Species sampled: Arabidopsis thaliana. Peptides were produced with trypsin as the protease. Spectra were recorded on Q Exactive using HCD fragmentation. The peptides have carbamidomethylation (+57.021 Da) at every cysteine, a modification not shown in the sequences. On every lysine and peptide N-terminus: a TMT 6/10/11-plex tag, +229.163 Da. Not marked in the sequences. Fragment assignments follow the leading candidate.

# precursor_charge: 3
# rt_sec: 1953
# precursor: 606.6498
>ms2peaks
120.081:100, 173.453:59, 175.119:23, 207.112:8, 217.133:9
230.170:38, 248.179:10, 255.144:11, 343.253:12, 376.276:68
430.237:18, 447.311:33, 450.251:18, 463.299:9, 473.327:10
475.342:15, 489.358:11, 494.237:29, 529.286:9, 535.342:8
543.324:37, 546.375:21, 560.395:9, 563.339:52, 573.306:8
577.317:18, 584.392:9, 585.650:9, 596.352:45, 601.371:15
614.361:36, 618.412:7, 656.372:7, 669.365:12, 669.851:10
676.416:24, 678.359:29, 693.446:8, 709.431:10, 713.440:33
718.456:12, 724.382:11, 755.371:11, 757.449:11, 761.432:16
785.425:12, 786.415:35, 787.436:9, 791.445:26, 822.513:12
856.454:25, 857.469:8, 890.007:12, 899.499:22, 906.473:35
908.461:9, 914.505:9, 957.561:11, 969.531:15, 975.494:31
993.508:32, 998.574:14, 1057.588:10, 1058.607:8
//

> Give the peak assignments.
120.081 is F immonium; 563.339 is b3; 230.170 is intact tag; 543.324 is y5-CH4SO; 614.361 is y6-CH4SO; 906.473 is b6; 993.508 is b7; 975.494 is b7-H2O; 678.359 is y6; 494.237 is y4; 791.445 is b5; 676.416 is b4; 175.119 is y1; 430.237 is y4-CH4SO; 450.251 is b2; 761.432 is y7-CH4SO; 535.342 is a3

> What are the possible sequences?
* YGILDDSFALTM[+15.9949]AR (prob. 99%)
Further peaks fit a co-eluting peptide: ALEGADLVIIPAGVPR, charge 3, m/z 607.37; its peaks: 596.352 is y6; 709.431 is y7; 786.415 is b6; 822.513 is y8; 899.499 is b7; 998.574 is b8